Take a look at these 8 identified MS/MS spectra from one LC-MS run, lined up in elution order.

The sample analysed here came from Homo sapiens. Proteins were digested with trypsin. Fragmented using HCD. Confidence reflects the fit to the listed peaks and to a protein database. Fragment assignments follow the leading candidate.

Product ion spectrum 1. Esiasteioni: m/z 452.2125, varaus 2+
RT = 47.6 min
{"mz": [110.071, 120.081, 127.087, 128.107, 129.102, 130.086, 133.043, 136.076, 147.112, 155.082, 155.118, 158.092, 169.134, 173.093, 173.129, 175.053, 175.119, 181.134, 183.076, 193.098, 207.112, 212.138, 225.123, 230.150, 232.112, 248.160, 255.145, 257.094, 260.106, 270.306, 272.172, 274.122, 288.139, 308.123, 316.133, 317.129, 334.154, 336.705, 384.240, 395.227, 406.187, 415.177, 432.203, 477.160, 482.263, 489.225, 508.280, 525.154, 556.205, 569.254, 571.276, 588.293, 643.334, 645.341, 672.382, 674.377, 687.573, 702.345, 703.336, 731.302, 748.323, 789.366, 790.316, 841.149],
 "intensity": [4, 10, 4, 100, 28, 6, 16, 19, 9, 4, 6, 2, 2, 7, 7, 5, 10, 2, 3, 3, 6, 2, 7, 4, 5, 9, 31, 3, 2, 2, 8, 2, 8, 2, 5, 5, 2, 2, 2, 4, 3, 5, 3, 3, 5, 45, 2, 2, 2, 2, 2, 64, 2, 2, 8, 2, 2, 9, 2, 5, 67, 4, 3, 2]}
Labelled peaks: {"y1 +R": 175.119, "y2 +P": 272.172, "y3 +C[+57.0215]": 432.203, "y4 +G": 489.225, "y5 +V": 588.293, "y6 +C[+57.0215]": 748.323, "b2 +[+42.0106]-IC[+57.0215]": 316.133, "y1-NH3": 158.092, "y2-NH3": 255.145, "y3-NH3": 415.177, "y6-NH3": 731.302, "a1": 128.107, "a2": 288.139, "int(C[+57.0215]V-CO)": 232.112, "int(C[+57.0215]V)": 260.106, "int(C[+57.0215]VG)": 317.129, "int(C[+57.0215]VGC[+57.0215])": 477.160, "imm. C(cam)": 133.043}
Peptide candidates:
  [+42.0106]-IC[+57.0215]VGC[+57.0215]PR: 99%
PTMs: acetylation on the N-terminus, carbamidomethylation on C2 and carbamidomethylation on C5; Formula: C36H62N12O11S2; Residues the ladder does not order: none

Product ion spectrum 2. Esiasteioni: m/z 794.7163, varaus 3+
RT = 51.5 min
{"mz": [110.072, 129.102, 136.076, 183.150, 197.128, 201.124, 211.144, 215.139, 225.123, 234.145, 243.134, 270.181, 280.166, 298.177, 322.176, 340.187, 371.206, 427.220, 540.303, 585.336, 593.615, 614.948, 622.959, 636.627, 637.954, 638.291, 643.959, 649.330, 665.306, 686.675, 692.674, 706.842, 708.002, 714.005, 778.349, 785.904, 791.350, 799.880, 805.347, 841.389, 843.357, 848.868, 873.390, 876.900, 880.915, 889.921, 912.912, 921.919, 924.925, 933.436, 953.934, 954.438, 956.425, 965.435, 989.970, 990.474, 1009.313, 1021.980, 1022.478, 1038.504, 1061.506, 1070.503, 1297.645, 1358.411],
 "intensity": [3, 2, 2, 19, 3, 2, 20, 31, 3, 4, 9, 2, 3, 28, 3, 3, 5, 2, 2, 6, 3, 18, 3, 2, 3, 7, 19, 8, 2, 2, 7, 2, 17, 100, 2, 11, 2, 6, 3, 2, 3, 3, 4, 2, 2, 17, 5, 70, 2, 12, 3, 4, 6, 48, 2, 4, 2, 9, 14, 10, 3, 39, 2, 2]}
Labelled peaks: {"y2 +SK": 234.145, "y3 +H": 371.206, "y5 +TL": 585.336, "y12": 1297.645, "y12++": 649.330, "y13++ +D": 706.842, "y15++ +GE": 799.880, "y16++ +M[+15.9949]": 873.390, "y17++ +P": 921.919, "y18++ +S": 965.435, "y19++ +L": 1021.980, "y20++ +P": 1070.503, "y20+++": 714.005, "b2 +EI": 243.134, "b3 +P": 340.187, "b5 +LS": 540.303, "y1-H2O": 129.102, "y16-CH4SO++": 841.389, "y17-CH4SO++": 889.921, "y17-H2O++": 912.912, "y18-CH4SO++": 933.436, "y18-H2O++": 956.425, "y20-CH4SO++": 1038.504, "y20-H2O++": 1061.506, "b2-H2O": 225.123, "b3-H2O": 322.176, "a2": 215.139, "int(IP-CO)": 183.150, "int(LS)": 201.124, "int(IP)": 211.144, "int(PLS-H2O)": 280.166, "int(PLS)": 298.177, "imm. H": 110.072, "y19++ 13C": 1022.478}
Peptide candidates:
  EIPLSPM[+15.9949]GEDSAPRDADTLHSK: 99%
PTMs: oxidation on M7; Formula: C99H160N28O38S; Residues the ladder does not order: E1-I2, G8-E9, S11-D17, T18-L19, S21-K22

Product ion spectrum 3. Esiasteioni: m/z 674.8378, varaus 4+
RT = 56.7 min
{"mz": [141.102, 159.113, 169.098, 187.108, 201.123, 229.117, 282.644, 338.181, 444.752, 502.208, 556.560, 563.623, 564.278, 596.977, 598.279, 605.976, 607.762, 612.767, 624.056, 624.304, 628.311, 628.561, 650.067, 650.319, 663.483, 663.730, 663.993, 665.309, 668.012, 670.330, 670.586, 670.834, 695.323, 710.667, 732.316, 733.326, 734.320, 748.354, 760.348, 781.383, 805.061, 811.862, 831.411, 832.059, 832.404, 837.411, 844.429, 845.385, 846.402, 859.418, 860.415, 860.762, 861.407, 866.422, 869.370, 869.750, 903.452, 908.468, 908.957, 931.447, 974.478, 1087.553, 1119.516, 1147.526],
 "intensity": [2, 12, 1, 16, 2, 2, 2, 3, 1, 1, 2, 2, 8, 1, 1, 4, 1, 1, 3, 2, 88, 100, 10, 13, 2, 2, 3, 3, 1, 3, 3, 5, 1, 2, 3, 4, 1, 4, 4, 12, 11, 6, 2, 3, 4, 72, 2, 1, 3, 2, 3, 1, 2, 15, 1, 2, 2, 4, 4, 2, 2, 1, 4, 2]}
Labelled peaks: {"y2 +YR": 338.181, "y4 +PE": 564.278, "y4++": 282.644, "y5 +M": 695.323, "y13++": 811.862, "y14++ +D": 869.370, "y17+++ +VHR": 710.667, "y18+++ +L": 748.354, "y19+++ +V": 781.383, "y20+++ +A": 805.061, "y21+++ +P": 837.411, "y21++++": 628.311, "y22+++ +S": 866.422, "y22++++": 650.067, "b2 +VS": 187.108, "b18+++": 668.012, "b2-H2O": 169.098, "a2": 159.113, "p-H2O++++": 670.330, "p-NH3++++": 670.586, "y21++++ 13C": 628.561, "y22++++ 13C": 650.319, "p-NH3++++ 13C": 670.834}
Peptide candidates:
  VSPAVLVHRDGREQEAEQMPEYR: 99%
PTMs: none; Formula: C114H182N36O38S; Residues the ladder does not order: V7-R9, G11-Q18, P20-E21, Y22-R23

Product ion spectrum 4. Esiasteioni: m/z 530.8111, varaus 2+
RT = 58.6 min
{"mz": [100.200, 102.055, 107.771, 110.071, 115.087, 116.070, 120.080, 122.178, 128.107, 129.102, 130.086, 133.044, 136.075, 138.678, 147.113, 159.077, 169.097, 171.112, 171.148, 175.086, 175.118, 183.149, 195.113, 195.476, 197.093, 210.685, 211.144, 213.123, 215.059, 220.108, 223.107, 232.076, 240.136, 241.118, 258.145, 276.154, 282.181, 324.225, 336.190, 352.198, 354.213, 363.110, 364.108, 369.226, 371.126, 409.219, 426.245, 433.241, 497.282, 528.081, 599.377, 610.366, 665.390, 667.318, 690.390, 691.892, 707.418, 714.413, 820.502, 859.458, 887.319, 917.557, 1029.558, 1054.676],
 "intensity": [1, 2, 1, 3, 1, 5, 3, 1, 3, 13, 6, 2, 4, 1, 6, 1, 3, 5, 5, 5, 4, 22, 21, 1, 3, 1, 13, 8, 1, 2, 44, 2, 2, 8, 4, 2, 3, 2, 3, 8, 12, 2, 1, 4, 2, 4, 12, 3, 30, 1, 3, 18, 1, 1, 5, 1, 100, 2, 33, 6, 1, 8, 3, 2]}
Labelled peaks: {"y1 +R": 175.118, "y3 +PP": 369.226, "y4 +G": 426.245, "y5 +A": 497.282, "y6 +L": 610.366, "y7 +P": 707.418, "y7++": 354.213, "y8 +L": 820.502, "y9 +P": 917.557, "b2 +[+42.0106]-TP": 241.118, "y3-NH3": 352.198, "y4-NH3": 409.219, "y7-NH3": 690.390, "b2-H2O": 223.107, "b3-H2O": 336.190, "b4-H2O": 433.241, "a1": 116.070, "a2": 213.123, "int(PL-CO)": 183.149, "int(PP)": 195.113, "int(PL)": 211.144, "int(PLA)": 282.181, "int(LPL)": 324.225}
Peptide candidates:
  [+42.0106]-TPLPLAGPPR: 99%
PTMs: acetylation on the N-terminus; Formula: C49H81N13O13; Residues the ladder does not order: none

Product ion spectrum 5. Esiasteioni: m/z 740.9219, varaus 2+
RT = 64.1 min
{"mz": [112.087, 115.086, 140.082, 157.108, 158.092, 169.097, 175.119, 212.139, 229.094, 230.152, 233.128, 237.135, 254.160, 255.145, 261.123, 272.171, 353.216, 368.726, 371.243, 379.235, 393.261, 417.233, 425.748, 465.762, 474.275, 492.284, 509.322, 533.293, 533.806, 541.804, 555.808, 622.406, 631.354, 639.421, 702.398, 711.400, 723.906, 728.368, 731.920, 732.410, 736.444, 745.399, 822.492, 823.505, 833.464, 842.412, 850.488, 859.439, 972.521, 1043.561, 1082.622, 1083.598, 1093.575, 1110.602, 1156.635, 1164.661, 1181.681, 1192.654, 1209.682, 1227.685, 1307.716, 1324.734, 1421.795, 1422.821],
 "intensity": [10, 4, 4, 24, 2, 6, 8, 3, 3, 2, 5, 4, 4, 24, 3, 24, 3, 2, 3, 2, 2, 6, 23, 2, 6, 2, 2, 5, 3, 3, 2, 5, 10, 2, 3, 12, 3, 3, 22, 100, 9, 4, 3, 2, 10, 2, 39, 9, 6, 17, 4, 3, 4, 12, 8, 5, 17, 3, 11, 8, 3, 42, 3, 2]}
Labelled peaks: {"y1 +R": 175.119, "y2 +P": 272.171, "y3 +V": 371.243, "y5 +PY": 631.354, "y6 +N": 745.399, "y7 +N": 859.439, "y8 +I": 972.521, "y9 +A": 1043.561, "y10 +I": 1156.635, "y11 +A": 1227.685, "y12 +P": 1324.734, "b2 +RP": 254.160, "b5 +AIA": 509.322, "b6 +I": 622.406, "b7 +N": 736.444, "b7++": 368.726, "b8 +N": 850.488, "b8++": 425.748, "b9++ +P": 474.275, "b10 +Y": 1110.602, "b10++": 555.808, "b11 +V": 1209.682, "y1-H2O": 157.108, "y1-NH3": 158.092, "y2-NH3": 255.145, "y6-NH3": 728.368, "y7-NH3": 842.412, "y12-NH3": 1307.716, "b2-NH3": 237.135, "b8-NH3": 833.464, "b8-NH3++": 417.233, "b9-NH3++": 465.762, "b10-NH3": 1093.575, "b11-NH3": 1192.654, "a8": 822.492, "a11": 1181.681, "p-H2O++": 731.920, "p-NH3++": 732.410, "int(PA)": 169.097, "int(NN)": 229.094, "int(PY-CO)": 233.128, "int(PY)": 261.123, "int(PAIA)": 353.216, "imm. R-NH3": 112.087}
Peptide candidates:
  RPAIAINNPYVPR: 99%
PTMs: none; Formula: C67H109N21O17; Residues the ladder does not order: none

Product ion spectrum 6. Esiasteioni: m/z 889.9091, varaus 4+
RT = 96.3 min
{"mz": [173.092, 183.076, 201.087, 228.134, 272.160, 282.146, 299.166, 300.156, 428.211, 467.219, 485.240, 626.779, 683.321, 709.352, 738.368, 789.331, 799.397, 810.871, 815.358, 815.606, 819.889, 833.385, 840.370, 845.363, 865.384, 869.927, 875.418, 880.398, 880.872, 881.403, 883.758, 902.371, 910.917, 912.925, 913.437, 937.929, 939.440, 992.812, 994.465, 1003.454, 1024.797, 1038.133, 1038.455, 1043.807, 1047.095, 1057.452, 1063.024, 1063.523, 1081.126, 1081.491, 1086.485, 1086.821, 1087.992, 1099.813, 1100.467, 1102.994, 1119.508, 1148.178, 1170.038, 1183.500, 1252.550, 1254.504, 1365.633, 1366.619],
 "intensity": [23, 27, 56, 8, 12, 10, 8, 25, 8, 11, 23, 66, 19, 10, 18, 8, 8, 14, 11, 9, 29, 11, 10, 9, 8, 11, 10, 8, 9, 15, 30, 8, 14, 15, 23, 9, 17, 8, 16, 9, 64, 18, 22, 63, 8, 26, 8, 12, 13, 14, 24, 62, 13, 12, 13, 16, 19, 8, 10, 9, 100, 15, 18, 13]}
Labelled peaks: {"y6": 738.368, "y11": 1252.550, "y11++": 626.779, "y12 +L": 1365.633, "y12++": 683.321, "y15++ +SSV": 819.889, "y17++ +SV": 912.925, "y18++ +Y": 994.465, "y20++ +GC[+57.0215]": 1102.994, "y27+++": 1024.797, "y28+++ +G": 1043.807, "y29+++ +Q": 1086.485, "y30+++ +V": 1119.508, "b2 +[+42.0106]-SA": 201.087, "b3 +V": 300.156, "b4 +Q": 428.211, "b5 +G": 485.240, "b18++": 1003.454, "y15-H2O++": 810.871, "y24-NH3++": 1366.619, "b2-H2O": 183.076, "b3-H2O": 282.146, "b5-H2O": 467.219, "b19-NH3++": 1038.455, "b20-NH3++": 1087.992, "a2": 173.092, "a3": 272.160, "int(VQ)": 228.134, "y29+++ 13C": 1086.821}
Peptide candidates:
  [+42.0106]-SAVQGPPERDLC[+57.0215]GC[+57.0215]YSVSSVLPGC[+57.0215]AEPWNHGK: 90%
PTMs: acetylation on the N-terminus, carbamidomethylation on C12, carbamidomethylation on C14 and carbamidomethylation on C24; Formula: C151H230N44O50S3; Residues the ladder does not order: S1-A2, P6-C12, G13-C14, S16-V17, S19-V20, P22-E26, P27-K32

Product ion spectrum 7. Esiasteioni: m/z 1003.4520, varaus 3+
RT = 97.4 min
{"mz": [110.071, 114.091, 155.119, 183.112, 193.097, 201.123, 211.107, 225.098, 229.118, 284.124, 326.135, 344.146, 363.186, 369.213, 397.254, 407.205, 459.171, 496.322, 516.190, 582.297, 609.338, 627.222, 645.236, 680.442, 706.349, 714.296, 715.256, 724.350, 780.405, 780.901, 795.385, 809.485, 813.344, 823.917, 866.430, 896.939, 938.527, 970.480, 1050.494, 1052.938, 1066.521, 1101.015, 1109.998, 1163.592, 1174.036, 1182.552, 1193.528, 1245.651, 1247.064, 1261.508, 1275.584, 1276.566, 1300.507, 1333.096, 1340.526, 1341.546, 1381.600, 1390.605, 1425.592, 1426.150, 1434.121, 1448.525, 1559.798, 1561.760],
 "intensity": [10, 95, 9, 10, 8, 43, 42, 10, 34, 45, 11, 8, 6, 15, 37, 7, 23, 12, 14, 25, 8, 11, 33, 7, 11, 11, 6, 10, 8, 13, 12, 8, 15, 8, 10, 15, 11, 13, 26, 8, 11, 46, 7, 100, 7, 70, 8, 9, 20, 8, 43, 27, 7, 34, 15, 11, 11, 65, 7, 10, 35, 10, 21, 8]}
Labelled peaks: {"y3 +HLK": 397.254, "y4 +V": 496.322, "y6 +AL": 680.442, "y7 +E": 809.485, "y8 +E": 938.527, "y11 +GSY": 1245.651, "y15++": 896.939, "y16++ +F": 970.480, "y17++ +C[+57.0215]": 1050.494, "y18++ +T": 1101.015, "y19++ +Y": 1182.552, "y20++ +E": 1247.064, "y21++ +G": 1275.584, "y22++ +D": 1333.096, "y23++ +D": 1390.605, "y24++ +S": 1434.121, "b2 +[+42.0106]-VS": 229.118, "b3 +D": 344.146, "b4 +D": 459.171, "b5 +G": 516.190, "b6 +E": 645.236, "y19-NH3++": 1174.036, "y23-H2O++": 1381.600, "y24-NH3++": 1425.592, "b2-H2O": 211.107, "b3-H2O": 326.135, "b6-H2O": 627.222, "a1": 114.091, "a2": 201.123, "imm. H": 110.071}
Peptide candidates:
  [+42.0106]-VSDDGEYTC[+57.0215]FFREDGSYEEALVHLK: 90%
PTMs: acetylation on the N-terminus and carbamidomethylation on C9; Formula: C132H190N32O47S; Residues the ladder does not order: F11-D14, G15-Y17, A20-L21, H23-K25

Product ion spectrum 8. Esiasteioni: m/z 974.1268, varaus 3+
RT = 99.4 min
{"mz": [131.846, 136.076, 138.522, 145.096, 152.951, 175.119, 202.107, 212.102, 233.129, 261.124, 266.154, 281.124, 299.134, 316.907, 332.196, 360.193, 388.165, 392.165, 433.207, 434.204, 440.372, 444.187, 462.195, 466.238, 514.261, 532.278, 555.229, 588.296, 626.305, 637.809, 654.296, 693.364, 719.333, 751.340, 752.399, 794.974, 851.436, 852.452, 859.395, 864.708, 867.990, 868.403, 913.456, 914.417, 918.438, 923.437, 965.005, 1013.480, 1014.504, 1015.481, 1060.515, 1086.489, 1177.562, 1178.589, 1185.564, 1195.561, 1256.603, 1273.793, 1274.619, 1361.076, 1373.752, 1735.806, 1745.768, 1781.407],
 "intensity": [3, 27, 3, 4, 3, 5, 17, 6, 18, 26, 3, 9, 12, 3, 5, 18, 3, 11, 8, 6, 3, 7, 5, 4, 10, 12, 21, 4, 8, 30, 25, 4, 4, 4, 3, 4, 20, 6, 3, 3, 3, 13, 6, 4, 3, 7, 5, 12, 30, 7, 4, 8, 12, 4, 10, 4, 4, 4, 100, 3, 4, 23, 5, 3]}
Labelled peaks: {"y1 +R": 175.119, "y3 +YQ": 466.238, "y5 +NL": 693.364, "y7 +GT": 851.436, "y8 +Y": 1014.504, "y9 +Y": 1177.562, "y10 +P": 1274.619, "y10++": 637.809, "y11++ +Y": 719.333, "y14 +PNS": 1735.806, "y14++": 868.403, "b4": 433.207, "b5 +V": 532.278, "b8 +PMY": 923.437, "b9 +Y": 1086.489, "b10 +V": 1185.564, "y10-H2O": 1256.603, "y14-H2O++": 859.395, "b5-H2O": 514.261, "a2": 145.096, "int(PN)": 212.102, "int(PY-CO)": 233.129, "int(PY)": 261.124, "int(PNS-H2O)": 281.124, "int(PNS)": 299.134, "int(PYV)": 360.193, "int(PMY)": 392.165, "int(PNSY)": 462.195, "int(PMYY)": 555.229, "int(PMYYV)": 654.296, "imm. Y": 136.076}
Peptide candidates:
  TAPYVPMYYVPNSYPYYGTNLYQR: 99%
PTMs: none; Formula: C139H190N30O38S; Residues the ladder does not order: T1-Y4, P6-Y8, P11-S13, G18-T19, N20-L21, Y22-Q23